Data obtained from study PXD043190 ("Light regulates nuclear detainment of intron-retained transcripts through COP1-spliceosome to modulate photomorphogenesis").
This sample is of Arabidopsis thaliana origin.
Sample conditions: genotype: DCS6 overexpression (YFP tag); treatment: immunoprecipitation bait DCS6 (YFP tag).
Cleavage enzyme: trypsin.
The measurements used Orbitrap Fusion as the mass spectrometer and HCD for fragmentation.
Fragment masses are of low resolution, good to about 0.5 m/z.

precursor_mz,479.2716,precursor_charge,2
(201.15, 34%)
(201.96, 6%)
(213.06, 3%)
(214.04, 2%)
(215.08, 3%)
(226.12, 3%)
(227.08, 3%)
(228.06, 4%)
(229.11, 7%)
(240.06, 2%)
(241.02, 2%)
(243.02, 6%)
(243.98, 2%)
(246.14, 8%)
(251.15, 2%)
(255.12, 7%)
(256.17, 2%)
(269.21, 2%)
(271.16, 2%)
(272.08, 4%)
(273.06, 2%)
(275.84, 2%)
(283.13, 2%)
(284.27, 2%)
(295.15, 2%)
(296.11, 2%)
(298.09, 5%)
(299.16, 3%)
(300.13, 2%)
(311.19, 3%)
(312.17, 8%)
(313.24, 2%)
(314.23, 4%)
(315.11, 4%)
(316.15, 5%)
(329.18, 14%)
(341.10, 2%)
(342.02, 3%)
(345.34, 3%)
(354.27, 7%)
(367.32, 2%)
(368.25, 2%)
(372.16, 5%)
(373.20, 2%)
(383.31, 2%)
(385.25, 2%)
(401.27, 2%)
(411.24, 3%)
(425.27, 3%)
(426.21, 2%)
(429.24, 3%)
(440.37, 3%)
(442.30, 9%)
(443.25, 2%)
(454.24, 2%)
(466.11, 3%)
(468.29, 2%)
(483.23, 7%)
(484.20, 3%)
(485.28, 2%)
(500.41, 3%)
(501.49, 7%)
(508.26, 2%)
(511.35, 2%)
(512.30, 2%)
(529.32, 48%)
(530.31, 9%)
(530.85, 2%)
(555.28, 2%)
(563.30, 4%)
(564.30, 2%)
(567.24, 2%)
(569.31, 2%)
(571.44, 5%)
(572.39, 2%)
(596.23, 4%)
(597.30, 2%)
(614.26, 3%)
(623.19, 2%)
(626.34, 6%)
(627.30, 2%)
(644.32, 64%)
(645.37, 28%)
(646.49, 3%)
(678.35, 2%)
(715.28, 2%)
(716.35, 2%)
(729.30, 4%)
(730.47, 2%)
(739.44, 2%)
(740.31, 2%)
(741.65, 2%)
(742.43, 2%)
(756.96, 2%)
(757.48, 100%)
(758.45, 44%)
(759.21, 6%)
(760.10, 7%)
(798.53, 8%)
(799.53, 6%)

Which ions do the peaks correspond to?
* 329.18 = y3 +GPR
* 442.30 = y4 +L
* 529.32 = y5 +S
* 644.32 = y6 +D
* 757.48 = y7 +L
* 201.15 = b2 +SL
* 314.23 = b3 +L
* 429.24 = b4 +D
* 255.12 = y2-17
* 311.19 = y3-18
* 312.17 = y3-17
* 425.27 = y4-17
* 626.34 = y6-18
* 739.44 = y7-18
* 411.24 = b4-18
* 443.25 = y4 isotope
* 530.31 = y5 isotope
* 645.37 = y6 isotope
* 758.45 = y7 isotope

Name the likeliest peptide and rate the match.
#1 SLLDSLGPR 99%

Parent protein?
CRS1 / YhbY (CRM) domain-containing protein (EMB1865, Q9LS51), residues 395 to 403; number of other genes with the same peptide: 2.